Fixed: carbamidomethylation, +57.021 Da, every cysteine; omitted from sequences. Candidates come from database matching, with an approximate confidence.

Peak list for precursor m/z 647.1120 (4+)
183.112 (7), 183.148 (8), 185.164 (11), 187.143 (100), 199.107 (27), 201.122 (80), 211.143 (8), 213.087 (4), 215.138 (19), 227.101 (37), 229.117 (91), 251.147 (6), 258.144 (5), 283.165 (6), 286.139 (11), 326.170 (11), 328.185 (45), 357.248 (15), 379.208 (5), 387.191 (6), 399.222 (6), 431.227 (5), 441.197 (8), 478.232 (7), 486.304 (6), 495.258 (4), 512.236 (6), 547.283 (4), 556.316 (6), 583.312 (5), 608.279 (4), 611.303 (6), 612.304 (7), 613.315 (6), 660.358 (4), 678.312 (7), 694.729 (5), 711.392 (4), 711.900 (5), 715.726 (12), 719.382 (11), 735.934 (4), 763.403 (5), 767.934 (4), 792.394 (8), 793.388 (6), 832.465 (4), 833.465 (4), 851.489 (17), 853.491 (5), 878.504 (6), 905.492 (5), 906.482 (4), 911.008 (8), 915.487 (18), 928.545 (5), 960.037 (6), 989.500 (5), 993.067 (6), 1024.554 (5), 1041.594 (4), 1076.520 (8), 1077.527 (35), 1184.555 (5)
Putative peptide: DLVIPEVDAVIHQLKPGM(+15.99)VSAPIK - 90%
Formula: C117H197N29O34S
Intensity explained: 45%
Bond coverage: 9 of 23
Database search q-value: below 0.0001
Protein match: peptidylprolyl isomerase (NITMOv2_4628, A0A0K2GJH1)
Residues: 199-222
Observed mass: 2584.419 Da
Residues the ladder does not order: D1-L2, V7-V10, H12-K15, P16-A21, P22-K24
Annotation:
| m/z | ion |
|---|---|
| 229.117 | b2 |
| 201.122 | a2 |
| 328.185 | b3 |
| 915.487 | y9 |
| 851.489 | y9-CH4SO |
| 357.248 | y3 |
| 715.726 | y20+++ |
| 286.139 | VDA internal |
| 326.170 | PEV internal |
| 441.197 | PEVD internal |
| 611.303 | PEVDAV internal |
| 399.222 | DAVI internal |
| 512.236 | PEVDA internal |
| 960.037 | y18++ |
| 379.208 | IHQ internal |
| 763.403 | b14-NH3++ |
| 258.144 | VSA internal |
| 1024.554 | y19++ |
| 711.392 | y13++ |
| 735.934 | y14-CH4SO++ |
| 767.934 | y14++ |

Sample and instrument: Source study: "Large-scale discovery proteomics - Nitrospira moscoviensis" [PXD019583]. Sample from Nitrospira moscoviensis. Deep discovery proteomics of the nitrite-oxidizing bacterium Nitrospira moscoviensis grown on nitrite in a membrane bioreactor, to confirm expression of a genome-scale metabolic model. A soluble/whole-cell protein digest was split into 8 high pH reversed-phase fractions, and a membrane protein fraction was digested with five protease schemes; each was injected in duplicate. Soluble proteins: bead/sonication lysis, TCA precipitation, urea, DTT/IAM, trypsin, high pH RP fractionation (8 fractions). Membranes: French press, ultracentrifugation, DDM solubilisation, LysC/trypsin/chymotrypsin digests, Oasis HLB. Nano-LC DDA on Q Exactive Plus, duplicate injections. Recorded for this sample: run type: fraction series; strain: M-1; genome: NZ_CP011801.1; material: cells; medium: NOB mineral salts medium with nitrite; setting: membrane bioreactor, steady state; extract: soluble protein fraction, high pH reversed-phase fractionated; fraction: high pH fraction 6. Digested with trypsin.